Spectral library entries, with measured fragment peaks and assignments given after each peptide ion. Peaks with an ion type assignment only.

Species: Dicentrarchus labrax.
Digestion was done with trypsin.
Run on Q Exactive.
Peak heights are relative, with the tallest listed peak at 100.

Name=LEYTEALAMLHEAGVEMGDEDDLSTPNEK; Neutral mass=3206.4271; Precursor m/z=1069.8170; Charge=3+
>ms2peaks
[231.098,4.0] = int TE
[237.123,4.7] = int YT-28
[243.134,50.2] = b2
[247.108,5.0] = int YT-18
[258.145,6.3] = y2-18
[265.118,9.5] = int YT
[267.109,3.5] = int HE
[276.155,5.9] = y2
[302.135,5.7] = int TEA
[341.146,10.3] = int PNE
[376.150,8.3] = int EYT-18
[380.192,3.8] = int LHE
[390.199,6.8] = y3
[394.161,3.8] = int EYT
[406.196,6.1] = b3
[415.218,3.6] = int TEAL
[465.199,3.9] = int YTEA
[469.240,6.5] = y4-18
[470.224,8.0] = y4-17
[487.251,100.0] = y4
[507.246,5.6] = b4
[570.291,3.7] = y5-18
[588.299,25.9] = y5
[675.330,26.1] = y6
[689.317,6.4] = b6-18
[707.325,5.1] = b6
[788.414,18.9] = y7
[903.442,12.2] = y8
[1018.469,10.3] = y9
[1147.512,12.9] = y10
[1262.544,8.2] = y11
[1319.561,32.0] = y12
[1401.660,4.7] = b12
[1450.600,15.4] = y13
[1472.708,6.7] = b13
[1529.735,8.0] = b14
[1561.633,4.5] = y14-18
[1579.644,13.2] = y14
[1628.801,6.6] = b15
[1629.802,7.7] = b15 13C
[1735.733,9.2] = y16
[1757.845,5.5] = b16
[1806.775,5.9] = y17
[1807.773,7.6] = y17 13C
[1935.810,4.6] = y18
[2072.872,3.7] = y19
Confidence: 99%

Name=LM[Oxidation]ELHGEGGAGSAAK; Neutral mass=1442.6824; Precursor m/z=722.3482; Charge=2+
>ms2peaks
[110.072,18.4] = imm H
[129.103,33.0] = y1-18
[130.087,27.4] = y1-17
[147.113,30.2] = y1
[197.129,20.2] = b2-64
[218.151,31.4] = y2
[261.128,33.2] = b2
[289.189,18.5] = y3
[390.171,55.4] = b3
[433.242,20.3] = y5
[439.255,15.7] = b4-64
[690.350,56.7] = precursor-64^2
[804.389,100.0] = y10
[941.447,56.5] = y11
[1054.533,20.8] = y12
Confidence: 99%

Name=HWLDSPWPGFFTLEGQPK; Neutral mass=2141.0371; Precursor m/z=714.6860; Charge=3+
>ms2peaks
[155.081,67.8] = int PG
[159.091,62.8] = imm W
[185.092,9.2] = int SP
[187.144,46.4] = int TL-28
[201.123,8.2] = int LD-28
[215.139,15.8] = int TL
[226.154,17.3] = y2-18
[229.118,11.2] = int LD
[243.133,20.1] = int LE
[244.165,100.0] = y2
[256.144,13.8] = int PW-28
[284.139,24.8] = int PW
[296.150,31.0] = a2
[302.149,51.3] = int PGF
[324.145,75.6] = b2
[372.225,10.5] = y3
[419.218,14.2] = b3-18
[429.244,43.7] = y4
[437.228,10.0] = b3
[552.256,30.7] = b4
[558.287,31.2] = y5
[621.277,79.3] = b5-18
[639.286,70.4] = b5
[671.371,40.4] = y6
[718.331,8.7] = b6-18
[736.340,23.4] = b6
[772.416,64.7] = y7
[894.423,35.3] = a7
[919.487,49.0] = y8
[922.417,82.8] = b7
[1066.560,17.9] = y9
[1123.576,36.6] = y10
[1220.628,54.8] = y11
Confidence: 99%